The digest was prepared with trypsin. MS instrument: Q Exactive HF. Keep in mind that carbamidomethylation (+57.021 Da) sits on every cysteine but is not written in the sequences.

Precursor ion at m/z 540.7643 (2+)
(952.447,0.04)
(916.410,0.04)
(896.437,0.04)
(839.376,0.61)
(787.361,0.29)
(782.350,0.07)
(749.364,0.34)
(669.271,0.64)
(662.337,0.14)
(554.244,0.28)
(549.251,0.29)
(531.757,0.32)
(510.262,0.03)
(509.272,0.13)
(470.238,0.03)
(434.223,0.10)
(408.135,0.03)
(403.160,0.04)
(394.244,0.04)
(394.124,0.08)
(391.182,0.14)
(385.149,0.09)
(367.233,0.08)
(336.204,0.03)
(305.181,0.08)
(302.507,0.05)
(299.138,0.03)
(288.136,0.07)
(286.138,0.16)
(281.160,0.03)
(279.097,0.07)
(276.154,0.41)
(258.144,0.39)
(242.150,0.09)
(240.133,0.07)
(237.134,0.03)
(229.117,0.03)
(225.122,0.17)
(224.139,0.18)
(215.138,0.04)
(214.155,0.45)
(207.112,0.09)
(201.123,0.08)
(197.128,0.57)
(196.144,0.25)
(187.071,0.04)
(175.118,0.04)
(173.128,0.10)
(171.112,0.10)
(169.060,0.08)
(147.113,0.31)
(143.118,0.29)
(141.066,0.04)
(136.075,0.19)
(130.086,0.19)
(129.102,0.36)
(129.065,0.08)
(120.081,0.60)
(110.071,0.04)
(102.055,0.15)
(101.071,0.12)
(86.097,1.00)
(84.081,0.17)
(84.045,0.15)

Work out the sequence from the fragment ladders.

The precursor is at m/z 540.7643, its charge is 2+, and its neutral mass is 1079.514 Da.

y series, C-terminal residue first, counted from water plus a proton (19.018):
y1 147.113: +128.095 = K
y2 276.154: +129.041 = E
y3 391.182: +115.028 = D
y4 554.244: +163.062 = Y
y5 669.271: +115.027 = D
y6 782.350: +113.079 = L/I
y7 839.376: +57.026 = G
MH+ exceeds the last y ion by 241.15, corresponding to perhaps L/I + Q (order unknown)

Together the steps give <gap 241.15>GLDYDEK, with each open stretch written as its mass. I and L are not distinguished.

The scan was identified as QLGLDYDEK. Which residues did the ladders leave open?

QL weighs 241.143, for the gap of 241.15.
Total: 1079.514 Da calculated, 1079.514 Da from the precursor.

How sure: 99%
Fragment annotation:
mz,ion
84.045,imm. E-H2O
84.081,imm. K-NH3
86.097,imm. L/I
101.071,a1
102.055,imm. E
129.102,y1-H2O
130.086,y1-NH3
136.075,imm. Y
143.118,LG-CO internal
147.113,y1
171.112,LG internal
201.123,LD-CO internal
214.155,a2
224.139,b2-H2O
225.122,b2-NH3
229.117,LD internal
242.150,b2
258.144,y2-H2O
276.154,y2
279.097,DY internal
281.160,b3-H2O
286.138,GLD internal
391.182,y3
394.124,DYD internal
394.244,b4-H2O
509.272,b5-H2O
531.757,precursor-H2O 2+
554.244,y4
669.271,y5
782.350,y6
787.361,b7-H2O
839.376,y7
916.410,b8-H2O
Apparently also in the isolation window: EGFSLDEGTK [z=2] - b2 187.071, y3 305.181, y4 434.223, y5 549.251, y6 662.337, y7 749.364, y8 896.437